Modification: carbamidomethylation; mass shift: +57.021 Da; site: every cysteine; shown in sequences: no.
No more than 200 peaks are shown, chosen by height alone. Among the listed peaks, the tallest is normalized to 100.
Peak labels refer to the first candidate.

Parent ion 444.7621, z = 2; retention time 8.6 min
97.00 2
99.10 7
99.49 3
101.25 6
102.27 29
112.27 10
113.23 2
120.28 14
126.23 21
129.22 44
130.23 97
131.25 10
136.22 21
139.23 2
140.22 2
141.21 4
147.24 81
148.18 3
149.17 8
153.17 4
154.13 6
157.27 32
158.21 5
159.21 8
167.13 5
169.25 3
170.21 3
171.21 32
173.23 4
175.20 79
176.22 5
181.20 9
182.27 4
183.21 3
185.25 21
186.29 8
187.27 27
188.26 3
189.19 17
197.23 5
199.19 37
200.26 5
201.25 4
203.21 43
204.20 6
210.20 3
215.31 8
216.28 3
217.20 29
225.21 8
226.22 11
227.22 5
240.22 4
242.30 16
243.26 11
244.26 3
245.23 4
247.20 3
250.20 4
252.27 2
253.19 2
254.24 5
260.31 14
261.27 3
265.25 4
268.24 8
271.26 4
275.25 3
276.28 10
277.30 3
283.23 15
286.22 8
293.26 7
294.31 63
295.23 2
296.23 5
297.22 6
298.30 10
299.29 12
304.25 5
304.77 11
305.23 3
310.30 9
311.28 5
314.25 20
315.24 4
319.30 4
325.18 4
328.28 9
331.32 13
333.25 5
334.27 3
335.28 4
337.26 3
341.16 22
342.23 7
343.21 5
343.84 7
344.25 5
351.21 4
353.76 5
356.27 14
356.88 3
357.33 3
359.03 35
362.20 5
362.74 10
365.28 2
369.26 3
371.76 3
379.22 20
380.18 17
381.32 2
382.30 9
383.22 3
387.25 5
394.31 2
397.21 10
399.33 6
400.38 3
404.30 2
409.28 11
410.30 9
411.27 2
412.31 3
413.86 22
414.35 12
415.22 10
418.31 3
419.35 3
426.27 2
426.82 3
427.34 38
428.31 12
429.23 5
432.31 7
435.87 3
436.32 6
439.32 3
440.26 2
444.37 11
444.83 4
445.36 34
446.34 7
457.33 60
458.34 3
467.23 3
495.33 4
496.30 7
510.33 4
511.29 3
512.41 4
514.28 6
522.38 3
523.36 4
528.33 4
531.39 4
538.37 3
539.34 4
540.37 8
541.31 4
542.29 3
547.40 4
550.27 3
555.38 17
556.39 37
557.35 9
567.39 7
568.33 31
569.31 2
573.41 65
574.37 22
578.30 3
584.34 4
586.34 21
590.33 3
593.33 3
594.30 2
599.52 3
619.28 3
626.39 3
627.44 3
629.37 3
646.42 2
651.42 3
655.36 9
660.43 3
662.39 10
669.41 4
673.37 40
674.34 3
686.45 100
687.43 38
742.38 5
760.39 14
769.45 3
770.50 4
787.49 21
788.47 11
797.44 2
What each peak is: 147.24: y1 | 260.31: y2 | 331.32: y3 | 573.41: y5 | 686.45: y6 | 787.49: y7 | 203.21: b2 | 629.37: b6 | 129.22: y1-H2O | 242.30: y2-H2O | 314.25: y3-NH3 | 185.25: b2-H2O | 298.30: b3-H2O | 426.27: b4-H2O | 540.37: b5-H2O | 175.20: a2 | 574.37: y5 isotope | 687.43: y6 isotope | 788.47: y7 isotope
Candidate peptides:
- TTIQNAIK - almost certain
PTMs: none | Molecular formula: C38H69N11O13 | Explained intensity: 28% | Species: Nitrosopumilus maritimus

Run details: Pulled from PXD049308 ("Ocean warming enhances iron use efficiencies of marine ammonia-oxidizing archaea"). Derived from Nitrosopumilus maritimus SCM1. Experimental condition: strain: SCM1; material: whole cells; medium: trace metal clean medium with 1 mM ammonia. Digestion: trypsin. Acquired on Orbitrap Fusion. Expect fragment mass errors of up to 0.5 m/z.